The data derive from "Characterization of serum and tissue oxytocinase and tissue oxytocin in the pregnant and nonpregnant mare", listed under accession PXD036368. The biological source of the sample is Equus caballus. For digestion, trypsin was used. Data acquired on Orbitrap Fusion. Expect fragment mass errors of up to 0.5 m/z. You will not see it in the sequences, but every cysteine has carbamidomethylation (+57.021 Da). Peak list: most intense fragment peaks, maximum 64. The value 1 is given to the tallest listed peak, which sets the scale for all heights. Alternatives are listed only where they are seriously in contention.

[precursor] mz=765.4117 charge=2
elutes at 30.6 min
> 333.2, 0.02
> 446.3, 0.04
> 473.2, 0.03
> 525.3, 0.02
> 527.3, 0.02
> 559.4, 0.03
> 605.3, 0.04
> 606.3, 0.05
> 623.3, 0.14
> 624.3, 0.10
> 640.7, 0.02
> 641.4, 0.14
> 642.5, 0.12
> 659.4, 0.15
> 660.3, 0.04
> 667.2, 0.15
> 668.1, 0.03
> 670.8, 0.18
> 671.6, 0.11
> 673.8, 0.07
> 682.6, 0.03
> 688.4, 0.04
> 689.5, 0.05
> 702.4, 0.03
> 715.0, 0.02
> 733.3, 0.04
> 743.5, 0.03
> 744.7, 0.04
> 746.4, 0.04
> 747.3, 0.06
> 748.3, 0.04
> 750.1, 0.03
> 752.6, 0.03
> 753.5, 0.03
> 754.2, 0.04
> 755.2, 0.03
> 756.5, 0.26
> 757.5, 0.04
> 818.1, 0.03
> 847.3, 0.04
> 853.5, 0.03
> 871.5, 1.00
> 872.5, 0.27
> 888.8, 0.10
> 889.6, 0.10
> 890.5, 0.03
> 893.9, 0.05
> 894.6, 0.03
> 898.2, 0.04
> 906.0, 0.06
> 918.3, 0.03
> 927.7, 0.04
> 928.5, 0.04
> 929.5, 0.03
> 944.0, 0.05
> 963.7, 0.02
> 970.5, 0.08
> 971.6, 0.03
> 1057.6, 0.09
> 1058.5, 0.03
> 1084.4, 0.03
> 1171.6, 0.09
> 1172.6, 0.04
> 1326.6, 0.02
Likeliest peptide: STGLNSVPSQILEGK
Reliability: 0.99
PTMs: none
Formula: C65H112N18O24
Theoretical neutral mass: 1528.8097 Da
Mass error: -0.5 ppm
Backbone bonds with an ion: 8 of 14
Source protein: Integrin alpha-V (FAM171B, A0A5F5PGU3)
Location: 374-388
Organism: Equus caballus
Measured neutral mass: 1528.809 Da
Stretches of unproven order: S1-L4, P8-Q10, G14-K15
Marked peaks: 333.2 (y3); 446.3 (y4); 473.2 (b5); 559.4 (y5); 641.4 (b7-H2O); 659.4 (b7); 660.3 (b7 M+1); 853.5 (y8-H2O); 871.5 (y8); 872.5 (y8 M+1); 970.5 (y9); 1057.6 (y10); 1058.5 (y10 M+1); 1084.4 (b11); 1171.6 (y11); 1172.6 (y11 M+1); 1326.6 (b13)